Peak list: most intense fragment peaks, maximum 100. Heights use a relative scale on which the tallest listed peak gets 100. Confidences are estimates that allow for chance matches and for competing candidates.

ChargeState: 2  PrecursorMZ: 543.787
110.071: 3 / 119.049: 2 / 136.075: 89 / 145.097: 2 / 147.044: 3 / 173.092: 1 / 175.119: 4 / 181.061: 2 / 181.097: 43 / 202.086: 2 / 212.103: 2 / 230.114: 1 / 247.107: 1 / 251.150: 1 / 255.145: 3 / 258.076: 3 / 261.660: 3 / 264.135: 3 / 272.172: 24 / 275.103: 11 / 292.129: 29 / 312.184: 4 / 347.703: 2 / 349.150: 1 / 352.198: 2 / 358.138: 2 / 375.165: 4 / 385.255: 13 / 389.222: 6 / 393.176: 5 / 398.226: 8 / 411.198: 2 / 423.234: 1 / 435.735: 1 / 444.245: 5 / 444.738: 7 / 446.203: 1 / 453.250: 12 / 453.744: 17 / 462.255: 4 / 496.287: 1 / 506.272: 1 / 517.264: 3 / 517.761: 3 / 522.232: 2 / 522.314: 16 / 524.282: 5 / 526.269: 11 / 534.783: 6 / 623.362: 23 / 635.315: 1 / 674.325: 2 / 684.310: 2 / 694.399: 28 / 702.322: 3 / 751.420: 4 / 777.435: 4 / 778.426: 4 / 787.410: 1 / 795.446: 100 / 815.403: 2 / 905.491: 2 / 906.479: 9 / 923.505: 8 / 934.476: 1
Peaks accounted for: y1 (175.119), y2 (272.172), y3 (385.255), y4 (522.314), y4 2+ (261.660), y5 (623.362), y5 2+ (312.184), y6 (694.399), y6 2+ (347.703), y7 (795.446), y7 2+ (398.226), y8 (923.505), y8 2+ (462.255), b2 (292.129), b3 (393.176), b6 (702.322), b7 (815.403), y2-NH3 (255.145), y7-H2O (777.435), y7-NH3 (778.426), y7-H2O 2+ (389.222), y8-H2O (905.491), y8-NH3 (906.479), y8-H2O 2+ (453.250), y8-NH3 2+ (453.744), b2-NH3 (275.103), b3-H2O (375.165), b4-H2O (446.203), b6-H2O (684.310), a2 (264.135), a6 (674.325), a7 (787.410), prec-H2O 2+ (534.783), internal TA-CO (145.097), internal TA (173.092), internal QT-H2O (212.103), internal QT (230.114), internal HL (251.150), internal THL (352.198), internal TATH (411.198), internal ATHL (423.234), Imm-H (110.071), Imm-Y (136.075)
Peptide candidates:
- YQTATHLPR - firm, 99%
Elemental formula: C48H75N15O14 | Monoisotopic mass: 1085.5618 Da | Backbone bonds with an ion: 8 of 8 | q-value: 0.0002 | Precursor neutral mass: 1085.559 Da | Peptide ends: one end was not made by the enzyme | Order not fixed by the main ion series: none

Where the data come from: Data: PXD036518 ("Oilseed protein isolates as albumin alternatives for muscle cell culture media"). Sample details: organism: Brassica napus; material: rapeseed protein isolate; extract: alkaline extraction, acid precipitation, soluble at pH 7.2, ultrafiltration 3 kDa. Digestion of the proteins employed trypsin. Instrument used: Orbitrap Exploris 480. Fragmentation used: HCD.